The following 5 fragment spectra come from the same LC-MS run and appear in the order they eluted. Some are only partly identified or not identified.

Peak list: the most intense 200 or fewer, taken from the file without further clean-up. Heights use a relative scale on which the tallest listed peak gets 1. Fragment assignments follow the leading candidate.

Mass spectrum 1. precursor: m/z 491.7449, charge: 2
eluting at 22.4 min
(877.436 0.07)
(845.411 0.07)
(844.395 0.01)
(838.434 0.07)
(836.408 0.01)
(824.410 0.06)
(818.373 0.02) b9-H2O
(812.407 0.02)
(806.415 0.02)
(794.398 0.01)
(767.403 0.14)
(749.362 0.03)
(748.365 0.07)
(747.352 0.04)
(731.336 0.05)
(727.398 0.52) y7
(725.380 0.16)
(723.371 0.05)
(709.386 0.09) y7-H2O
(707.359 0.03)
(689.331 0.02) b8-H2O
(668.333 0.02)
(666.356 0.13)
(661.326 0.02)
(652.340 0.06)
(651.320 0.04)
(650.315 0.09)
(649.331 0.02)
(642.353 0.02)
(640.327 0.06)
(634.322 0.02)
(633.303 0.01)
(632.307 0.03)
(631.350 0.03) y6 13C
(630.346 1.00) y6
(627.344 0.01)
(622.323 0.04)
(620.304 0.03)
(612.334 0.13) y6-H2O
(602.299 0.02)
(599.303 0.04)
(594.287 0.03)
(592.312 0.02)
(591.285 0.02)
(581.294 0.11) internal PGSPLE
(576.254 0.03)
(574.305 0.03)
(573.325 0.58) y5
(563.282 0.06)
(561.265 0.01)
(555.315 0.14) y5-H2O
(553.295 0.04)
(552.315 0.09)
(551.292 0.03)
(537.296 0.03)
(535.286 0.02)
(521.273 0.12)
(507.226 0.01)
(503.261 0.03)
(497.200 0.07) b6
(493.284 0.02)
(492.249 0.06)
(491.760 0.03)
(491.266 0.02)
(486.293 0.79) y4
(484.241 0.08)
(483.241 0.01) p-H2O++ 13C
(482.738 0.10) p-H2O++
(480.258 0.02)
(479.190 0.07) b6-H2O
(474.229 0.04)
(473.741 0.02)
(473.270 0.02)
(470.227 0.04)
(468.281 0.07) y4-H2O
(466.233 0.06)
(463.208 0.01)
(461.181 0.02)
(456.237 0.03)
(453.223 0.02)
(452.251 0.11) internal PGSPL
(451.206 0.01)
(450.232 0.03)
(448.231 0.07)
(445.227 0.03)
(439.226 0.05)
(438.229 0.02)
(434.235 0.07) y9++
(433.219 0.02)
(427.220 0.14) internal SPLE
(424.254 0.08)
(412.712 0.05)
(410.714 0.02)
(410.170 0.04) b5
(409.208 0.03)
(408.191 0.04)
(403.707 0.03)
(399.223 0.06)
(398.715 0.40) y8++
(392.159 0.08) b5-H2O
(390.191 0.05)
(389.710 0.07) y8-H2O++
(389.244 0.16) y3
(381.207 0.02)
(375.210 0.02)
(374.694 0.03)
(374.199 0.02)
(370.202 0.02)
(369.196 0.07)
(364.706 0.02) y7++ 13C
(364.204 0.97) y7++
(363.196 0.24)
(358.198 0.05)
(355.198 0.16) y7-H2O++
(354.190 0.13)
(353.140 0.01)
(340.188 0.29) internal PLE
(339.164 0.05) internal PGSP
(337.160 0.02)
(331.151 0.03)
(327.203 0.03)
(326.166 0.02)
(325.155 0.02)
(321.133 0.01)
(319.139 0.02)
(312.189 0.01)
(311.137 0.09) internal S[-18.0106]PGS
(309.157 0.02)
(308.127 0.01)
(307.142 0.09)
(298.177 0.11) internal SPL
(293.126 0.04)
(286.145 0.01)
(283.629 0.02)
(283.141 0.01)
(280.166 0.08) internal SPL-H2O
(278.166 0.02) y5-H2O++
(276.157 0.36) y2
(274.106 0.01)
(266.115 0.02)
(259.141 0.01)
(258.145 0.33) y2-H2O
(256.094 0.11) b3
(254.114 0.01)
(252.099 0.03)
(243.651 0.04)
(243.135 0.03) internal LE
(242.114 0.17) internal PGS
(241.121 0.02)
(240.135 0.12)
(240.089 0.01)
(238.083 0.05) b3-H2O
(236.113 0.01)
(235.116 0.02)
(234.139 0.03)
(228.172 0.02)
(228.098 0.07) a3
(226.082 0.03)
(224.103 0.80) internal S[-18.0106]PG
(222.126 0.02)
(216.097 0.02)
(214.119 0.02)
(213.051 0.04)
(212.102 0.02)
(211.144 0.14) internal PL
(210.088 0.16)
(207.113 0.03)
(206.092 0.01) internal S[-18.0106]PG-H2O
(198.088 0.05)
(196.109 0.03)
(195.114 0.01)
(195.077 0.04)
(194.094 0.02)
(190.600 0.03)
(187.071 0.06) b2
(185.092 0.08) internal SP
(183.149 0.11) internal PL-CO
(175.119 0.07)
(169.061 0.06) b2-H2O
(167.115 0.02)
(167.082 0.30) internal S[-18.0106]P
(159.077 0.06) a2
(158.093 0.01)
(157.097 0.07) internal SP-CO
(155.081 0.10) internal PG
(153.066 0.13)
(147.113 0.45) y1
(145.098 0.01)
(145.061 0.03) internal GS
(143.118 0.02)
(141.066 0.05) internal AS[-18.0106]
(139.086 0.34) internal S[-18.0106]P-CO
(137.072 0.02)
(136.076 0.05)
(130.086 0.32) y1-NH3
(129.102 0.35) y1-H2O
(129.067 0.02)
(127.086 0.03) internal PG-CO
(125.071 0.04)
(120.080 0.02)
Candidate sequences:
1. DAS[-18.0106]PGSPLEK [very likely, 85%]
Mods: dehydration on S3
Elemental formula: C42H67N11O16
Share of listed intensity explained: 67%

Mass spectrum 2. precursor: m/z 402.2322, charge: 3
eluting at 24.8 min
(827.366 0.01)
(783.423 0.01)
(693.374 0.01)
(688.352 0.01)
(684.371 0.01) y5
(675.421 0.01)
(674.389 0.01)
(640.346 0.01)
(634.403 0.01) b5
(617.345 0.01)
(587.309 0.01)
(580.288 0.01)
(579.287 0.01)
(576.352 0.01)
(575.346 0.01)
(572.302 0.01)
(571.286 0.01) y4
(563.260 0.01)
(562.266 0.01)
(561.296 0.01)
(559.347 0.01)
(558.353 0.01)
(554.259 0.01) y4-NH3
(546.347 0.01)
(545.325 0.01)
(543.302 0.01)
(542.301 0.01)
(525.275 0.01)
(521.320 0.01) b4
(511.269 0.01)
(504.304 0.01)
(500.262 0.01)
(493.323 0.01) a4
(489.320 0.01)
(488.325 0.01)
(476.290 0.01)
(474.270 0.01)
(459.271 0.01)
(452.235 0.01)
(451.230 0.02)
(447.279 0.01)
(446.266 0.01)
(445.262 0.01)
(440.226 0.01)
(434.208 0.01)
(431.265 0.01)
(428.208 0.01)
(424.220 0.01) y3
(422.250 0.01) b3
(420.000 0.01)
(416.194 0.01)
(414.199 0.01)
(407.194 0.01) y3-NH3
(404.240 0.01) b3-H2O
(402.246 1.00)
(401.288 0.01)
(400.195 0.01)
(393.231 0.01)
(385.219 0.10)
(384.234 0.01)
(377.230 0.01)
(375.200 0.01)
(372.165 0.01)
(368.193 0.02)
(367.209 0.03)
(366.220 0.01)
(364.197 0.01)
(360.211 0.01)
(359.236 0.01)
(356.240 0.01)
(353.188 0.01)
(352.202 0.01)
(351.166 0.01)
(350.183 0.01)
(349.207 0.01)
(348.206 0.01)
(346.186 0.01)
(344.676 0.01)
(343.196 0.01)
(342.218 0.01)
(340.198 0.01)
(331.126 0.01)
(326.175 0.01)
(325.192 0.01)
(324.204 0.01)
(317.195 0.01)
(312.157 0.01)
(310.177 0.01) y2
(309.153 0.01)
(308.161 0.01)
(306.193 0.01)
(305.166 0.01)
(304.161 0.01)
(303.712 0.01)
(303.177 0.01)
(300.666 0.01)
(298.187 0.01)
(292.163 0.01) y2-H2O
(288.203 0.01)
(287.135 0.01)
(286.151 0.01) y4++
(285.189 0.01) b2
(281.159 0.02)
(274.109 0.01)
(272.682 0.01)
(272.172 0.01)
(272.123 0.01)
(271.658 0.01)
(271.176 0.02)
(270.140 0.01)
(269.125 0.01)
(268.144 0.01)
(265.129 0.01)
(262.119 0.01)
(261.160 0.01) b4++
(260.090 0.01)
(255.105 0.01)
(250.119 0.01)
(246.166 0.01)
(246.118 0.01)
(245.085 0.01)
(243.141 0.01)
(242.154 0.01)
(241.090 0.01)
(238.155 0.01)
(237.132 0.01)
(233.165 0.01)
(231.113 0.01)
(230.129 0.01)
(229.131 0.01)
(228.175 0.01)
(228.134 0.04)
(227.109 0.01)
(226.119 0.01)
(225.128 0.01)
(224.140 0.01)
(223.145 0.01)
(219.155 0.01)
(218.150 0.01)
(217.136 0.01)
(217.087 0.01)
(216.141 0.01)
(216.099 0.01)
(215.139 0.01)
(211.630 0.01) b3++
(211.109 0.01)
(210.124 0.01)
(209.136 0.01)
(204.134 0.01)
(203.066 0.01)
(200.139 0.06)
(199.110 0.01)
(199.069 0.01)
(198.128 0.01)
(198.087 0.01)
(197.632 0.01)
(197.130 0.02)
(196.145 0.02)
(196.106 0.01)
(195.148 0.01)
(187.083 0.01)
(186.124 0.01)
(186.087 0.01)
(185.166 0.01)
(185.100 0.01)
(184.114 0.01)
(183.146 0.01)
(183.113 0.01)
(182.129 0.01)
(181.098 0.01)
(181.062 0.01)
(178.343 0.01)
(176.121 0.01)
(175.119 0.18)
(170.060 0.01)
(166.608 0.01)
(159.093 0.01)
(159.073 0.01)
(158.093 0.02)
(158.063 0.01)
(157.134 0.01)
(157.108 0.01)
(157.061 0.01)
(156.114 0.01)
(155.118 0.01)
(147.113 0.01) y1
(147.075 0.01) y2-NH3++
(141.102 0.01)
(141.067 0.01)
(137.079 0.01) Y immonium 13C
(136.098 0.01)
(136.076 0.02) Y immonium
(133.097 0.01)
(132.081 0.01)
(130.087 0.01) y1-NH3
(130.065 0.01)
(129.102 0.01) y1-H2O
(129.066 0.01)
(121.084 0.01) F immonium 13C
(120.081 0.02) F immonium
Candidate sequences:
1. K[+57.0215]VHVIFNYK [long shot, 20%]
2. KVH[+57.0215]VIFNYK [long shot, 15%]
Same sequence; the site is what is uncertain.

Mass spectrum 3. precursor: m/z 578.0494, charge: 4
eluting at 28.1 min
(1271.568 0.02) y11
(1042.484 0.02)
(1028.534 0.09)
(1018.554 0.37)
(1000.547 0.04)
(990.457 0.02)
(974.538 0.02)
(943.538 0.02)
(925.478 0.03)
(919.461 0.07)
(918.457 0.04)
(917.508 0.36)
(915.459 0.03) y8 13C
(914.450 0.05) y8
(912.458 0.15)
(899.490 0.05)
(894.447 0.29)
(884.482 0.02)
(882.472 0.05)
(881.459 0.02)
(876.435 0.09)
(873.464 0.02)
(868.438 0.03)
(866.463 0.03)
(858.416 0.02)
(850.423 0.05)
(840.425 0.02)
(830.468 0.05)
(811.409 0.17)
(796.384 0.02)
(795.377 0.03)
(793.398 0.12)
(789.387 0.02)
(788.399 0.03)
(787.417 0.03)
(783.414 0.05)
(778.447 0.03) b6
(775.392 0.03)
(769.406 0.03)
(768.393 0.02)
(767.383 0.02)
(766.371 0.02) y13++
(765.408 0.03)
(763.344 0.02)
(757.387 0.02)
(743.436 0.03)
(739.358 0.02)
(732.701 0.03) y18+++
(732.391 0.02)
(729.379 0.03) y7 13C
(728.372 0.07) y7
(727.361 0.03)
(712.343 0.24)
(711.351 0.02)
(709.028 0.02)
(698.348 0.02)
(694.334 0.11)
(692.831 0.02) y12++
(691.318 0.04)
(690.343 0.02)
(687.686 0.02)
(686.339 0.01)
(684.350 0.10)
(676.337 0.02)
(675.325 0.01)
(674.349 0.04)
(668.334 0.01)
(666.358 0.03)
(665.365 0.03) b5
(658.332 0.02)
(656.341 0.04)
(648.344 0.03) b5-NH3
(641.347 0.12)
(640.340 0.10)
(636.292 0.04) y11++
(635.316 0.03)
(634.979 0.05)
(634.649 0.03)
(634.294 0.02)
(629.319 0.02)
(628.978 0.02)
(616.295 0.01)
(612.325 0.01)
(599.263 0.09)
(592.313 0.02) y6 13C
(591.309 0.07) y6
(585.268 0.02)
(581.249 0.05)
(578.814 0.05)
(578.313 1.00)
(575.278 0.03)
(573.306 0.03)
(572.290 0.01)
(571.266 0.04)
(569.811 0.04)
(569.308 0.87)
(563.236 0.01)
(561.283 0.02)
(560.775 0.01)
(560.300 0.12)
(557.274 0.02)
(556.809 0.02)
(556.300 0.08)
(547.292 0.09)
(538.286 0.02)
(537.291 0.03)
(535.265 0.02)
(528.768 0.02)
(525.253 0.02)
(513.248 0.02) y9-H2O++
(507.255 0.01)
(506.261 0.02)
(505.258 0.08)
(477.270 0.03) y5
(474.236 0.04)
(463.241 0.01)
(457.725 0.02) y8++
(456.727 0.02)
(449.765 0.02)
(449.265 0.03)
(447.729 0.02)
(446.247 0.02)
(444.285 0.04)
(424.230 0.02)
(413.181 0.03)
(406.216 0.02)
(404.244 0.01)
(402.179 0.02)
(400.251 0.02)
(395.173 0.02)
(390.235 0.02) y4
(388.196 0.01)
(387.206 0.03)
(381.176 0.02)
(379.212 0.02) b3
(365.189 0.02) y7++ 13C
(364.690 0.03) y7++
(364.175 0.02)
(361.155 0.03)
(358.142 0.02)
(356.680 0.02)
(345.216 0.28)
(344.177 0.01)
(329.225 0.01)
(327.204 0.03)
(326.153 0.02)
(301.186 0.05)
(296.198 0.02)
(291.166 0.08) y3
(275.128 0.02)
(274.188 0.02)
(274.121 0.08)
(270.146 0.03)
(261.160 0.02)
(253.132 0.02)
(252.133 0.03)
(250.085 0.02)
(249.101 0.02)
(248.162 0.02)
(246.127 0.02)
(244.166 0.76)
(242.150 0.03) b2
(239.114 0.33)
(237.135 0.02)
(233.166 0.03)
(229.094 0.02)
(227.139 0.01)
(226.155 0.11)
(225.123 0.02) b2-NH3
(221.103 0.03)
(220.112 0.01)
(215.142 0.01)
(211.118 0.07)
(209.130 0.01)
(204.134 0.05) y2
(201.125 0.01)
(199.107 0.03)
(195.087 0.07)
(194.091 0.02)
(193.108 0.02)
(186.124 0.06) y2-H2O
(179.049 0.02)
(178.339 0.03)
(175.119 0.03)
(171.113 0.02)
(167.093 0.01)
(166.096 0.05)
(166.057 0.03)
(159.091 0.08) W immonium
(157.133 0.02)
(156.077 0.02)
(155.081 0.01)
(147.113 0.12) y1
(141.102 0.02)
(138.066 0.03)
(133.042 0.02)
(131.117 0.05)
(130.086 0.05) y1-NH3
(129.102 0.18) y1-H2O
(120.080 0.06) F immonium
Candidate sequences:
1. IQHTK[+57.0215]IFINNEWHNSVSGK [long shot, 35%]

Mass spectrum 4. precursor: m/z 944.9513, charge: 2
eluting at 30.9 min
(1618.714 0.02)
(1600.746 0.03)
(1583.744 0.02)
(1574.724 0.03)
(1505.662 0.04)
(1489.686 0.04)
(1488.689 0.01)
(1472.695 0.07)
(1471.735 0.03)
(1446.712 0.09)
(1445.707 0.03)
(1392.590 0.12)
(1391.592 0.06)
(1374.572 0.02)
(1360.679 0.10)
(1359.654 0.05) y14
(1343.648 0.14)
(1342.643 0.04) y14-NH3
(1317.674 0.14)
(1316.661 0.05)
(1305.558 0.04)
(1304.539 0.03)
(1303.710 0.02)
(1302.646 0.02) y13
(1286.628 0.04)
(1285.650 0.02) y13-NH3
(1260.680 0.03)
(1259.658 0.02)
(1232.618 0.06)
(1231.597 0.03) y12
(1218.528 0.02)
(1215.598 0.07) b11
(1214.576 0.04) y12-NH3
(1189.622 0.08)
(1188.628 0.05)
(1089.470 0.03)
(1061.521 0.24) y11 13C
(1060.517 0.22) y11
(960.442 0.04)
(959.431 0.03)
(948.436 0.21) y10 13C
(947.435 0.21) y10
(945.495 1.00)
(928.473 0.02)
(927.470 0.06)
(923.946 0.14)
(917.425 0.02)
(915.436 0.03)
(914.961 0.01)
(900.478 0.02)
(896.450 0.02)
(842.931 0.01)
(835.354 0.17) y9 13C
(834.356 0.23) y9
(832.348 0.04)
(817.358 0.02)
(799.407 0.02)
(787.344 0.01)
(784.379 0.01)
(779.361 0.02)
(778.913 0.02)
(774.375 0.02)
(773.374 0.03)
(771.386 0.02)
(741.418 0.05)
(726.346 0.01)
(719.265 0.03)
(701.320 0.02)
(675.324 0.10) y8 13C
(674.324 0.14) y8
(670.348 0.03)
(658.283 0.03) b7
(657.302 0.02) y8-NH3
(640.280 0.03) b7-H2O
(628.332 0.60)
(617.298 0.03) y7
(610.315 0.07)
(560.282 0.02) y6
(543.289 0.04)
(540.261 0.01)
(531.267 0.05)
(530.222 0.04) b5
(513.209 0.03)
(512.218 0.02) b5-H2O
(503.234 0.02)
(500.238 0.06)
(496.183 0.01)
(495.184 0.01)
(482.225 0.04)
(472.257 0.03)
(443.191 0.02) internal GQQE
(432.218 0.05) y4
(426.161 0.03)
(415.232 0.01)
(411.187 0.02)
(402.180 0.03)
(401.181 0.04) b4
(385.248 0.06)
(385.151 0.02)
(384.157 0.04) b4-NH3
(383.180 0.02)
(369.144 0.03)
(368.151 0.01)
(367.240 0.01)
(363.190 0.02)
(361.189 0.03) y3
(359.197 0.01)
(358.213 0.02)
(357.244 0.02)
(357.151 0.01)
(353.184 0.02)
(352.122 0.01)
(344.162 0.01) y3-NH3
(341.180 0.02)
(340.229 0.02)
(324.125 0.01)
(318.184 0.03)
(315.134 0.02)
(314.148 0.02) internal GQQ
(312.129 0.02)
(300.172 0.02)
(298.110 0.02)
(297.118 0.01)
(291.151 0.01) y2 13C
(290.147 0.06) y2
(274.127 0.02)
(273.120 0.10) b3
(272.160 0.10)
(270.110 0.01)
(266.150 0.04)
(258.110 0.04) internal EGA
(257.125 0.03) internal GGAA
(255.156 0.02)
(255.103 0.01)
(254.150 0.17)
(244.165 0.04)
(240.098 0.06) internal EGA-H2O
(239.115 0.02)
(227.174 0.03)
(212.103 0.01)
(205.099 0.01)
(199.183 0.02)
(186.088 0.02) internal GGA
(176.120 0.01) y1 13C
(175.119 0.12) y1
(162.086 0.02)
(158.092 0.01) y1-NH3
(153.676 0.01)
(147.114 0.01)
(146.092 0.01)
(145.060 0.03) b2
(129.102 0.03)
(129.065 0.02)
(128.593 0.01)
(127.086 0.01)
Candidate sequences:
1. SGQQEGAK[+43.0058]LLC[+57.0215]GGGAAADR [very likely, 90%]
Mods: carbamylation on K8 and carbamidomethylation on C11
Elemental formula: C74H125N27O29S
Share of listed intensity explained: 33%
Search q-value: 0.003

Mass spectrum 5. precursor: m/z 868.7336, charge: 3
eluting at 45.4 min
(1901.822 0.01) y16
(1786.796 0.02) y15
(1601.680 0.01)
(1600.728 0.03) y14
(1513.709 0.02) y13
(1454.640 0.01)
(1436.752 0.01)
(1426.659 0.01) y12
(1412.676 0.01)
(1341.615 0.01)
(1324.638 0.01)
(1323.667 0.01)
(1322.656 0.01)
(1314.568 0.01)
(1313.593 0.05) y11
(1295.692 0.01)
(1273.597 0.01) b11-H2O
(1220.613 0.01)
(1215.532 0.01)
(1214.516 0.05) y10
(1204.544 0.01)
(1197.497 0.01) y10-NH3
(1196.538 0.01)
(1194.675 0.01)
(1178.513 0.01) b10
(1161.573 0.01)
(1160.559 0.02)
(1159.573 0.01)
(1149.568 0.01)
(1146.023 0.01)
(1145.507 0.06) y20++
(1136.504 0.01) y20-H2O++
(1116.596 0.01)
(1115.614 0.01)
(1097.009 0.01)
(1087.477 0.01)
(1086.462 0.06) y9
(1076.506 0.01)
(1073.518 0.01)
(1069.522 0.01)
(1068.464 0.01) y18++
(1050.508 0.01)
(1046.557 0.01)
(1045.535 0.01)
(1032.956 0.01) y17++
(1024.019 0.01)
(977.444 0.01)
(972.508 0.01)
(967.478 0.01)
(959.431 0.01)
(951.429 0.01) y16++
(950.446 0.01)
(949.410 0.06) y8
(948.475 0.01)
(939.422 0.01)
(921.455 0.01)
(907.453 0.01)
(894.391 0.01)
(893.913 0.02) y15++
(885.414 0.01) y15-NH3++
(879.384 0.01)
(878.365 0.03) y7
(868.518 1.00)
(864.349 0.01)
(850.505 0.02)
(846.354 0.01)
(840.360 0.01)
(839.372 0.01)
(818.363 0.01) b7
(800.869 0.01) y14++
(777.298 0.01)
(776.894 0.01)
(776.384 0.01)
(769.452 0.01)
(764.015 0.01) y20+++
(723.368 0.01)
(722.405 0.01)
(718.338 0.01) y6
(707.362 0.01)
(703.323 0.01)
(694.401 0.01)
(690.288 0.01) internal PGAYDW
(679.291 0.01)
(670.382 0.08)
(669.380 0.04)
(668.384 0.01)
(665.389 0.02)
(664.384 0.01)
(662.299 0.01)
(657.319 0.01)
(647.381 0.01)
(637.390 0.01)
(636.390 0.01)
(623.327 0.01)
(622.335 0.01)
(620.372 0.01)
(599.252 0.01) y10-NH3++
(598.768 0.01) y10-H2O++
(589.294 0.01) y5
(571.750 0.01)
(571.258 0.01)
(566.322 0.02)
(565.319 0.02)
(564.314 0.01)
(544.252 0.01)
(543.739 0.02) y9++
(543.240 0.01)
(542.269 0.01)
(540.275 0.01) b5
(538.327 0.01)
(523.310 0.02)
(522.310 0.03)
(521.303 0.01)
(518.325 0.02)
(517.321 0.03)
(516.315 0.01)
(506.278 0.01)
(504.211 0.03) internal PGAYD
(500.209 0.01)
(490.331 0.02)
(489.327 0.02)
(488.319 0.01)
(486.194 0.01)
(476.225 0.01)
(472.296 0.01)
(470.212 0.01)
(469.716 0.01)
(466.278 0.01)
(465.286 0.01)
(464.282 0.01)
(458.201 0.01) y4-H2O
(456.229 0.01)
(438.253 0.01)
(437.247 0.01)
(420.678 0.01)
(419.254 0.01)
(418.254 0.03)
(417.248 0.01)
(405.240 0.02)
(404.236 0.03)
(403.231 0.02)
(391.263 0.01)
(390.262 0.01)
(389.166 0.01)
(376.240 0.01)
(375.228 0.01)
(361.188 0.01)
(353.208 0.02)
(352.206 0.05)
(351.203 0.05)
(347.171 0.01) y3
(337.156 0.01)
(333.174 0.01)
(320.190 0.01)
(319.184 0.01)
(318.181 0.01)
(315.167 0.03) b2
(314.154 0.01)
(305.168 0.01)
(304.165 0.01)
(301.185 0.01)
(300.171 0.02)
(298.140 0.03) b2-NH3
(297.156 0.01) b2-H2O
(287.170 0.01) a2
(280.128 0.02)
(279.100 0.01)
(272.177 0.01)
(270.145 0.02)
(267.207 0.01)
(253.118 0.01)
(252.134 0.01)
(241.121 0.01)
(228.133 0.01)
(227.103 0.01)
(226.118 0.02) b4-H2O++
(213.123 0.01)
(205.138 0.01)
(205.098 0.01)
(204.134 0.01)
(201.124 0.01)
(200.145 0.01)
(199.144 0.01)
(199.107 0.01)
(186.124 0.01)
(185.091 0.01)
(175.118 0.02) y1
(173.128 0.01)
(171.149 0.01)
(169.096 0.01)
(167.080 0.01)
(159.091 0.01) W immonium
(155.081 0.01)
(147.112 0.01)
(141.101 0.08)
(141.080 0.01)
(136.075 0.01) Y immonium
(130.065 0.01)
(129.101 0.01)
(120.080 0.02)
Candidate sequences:
1. K[+57.0215]EPGAYDWSSIVQHAC[+57.0215]ELEGDR [toss-up, 45%]
2. [+57.0215]-KEPGAYDWSSIVQHAC[+57.0215]ELEGDR [toss-up, 45%]
Same sequence; the site is what is uncertain.

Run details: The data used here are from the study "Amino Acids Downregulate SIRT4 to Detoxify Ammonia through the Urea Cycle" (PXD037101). The sample material stems from Mus musculus. Conditions of this sample: material: liver; extract: carbamyl-lysine peptide immunoenrichment. Cleaved with trypsin. Recorded with HCD fragmentation (instrument: Orbitrap Fusion Lumos).